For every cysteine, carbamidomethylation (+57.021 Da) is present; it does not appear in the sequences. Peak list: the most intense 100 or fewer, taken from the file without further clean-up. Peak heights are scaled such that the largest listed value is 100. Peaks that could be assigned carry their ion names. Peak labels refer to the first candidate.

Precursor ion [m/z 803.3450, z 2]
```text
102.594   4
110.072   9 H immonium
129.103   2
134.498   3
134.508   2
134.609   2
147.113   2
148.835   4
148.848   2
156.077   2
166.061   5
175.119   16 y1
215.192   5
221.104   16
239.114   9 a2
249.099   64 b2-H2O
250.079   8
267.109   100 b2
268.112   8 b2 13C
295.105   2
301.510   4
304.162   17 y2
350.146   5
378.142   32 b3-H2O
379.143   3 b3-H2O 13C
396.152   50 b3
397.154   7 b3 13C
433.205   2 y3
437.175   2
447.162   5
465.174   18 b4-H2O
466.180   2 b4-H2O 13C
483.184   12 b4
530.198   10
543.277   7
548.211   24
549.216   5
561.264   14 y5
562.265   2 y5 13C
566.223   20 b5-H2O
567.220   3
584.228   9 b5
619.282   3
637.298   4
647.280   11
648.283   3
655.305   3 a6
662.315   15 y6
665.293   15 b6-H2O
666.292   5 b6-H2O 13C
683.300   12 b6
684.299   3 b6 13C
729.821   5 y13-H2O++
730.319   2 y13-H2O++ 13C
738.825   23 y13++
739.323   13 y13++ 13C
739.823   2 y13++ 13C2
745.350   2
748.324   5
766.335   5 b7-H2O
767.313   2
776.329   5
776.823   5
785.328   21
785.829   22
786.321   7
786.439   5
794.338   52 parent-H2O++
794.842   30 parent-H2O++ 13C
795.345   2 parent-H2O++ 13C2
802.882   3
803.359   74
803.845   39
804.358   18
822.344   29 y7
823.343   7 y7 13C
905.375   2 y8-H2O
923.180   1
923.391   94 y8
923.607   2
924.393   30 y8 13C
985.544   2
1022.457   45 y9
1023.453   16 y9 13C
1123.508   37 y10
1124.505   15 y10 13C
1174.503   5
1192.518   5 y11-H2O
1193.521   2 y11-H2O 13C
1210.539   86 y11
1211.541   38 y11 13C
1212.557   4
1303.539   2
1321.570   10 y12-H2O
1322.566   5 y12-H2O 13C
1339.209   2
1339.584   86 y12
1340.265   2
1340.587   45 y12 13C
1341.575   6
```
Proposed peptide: EHESTVTCTGAEER (99%)
Modifications: only the fixed ones
Elemental formula: C62H100N20O28S
Monoisotopic mass: 1604.6737 Da
Mass error: +1.1 ppm
Intensity explained: 75%
Bonds covered: 12 of 13
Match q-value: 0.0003
Protein match: Biorientation of chromosomes in cell division 1 like 1 (BOD1L1, A0A8V0Y0I4)
Stretches of unproven order: G10-A11

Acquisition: Recorded for this sample: organism: Gallus gallus; fraction: high-pH fraction 7. The protein sample was treated with trypsin for digestion. Spectra from Q Exactive, fragmentation method HCD.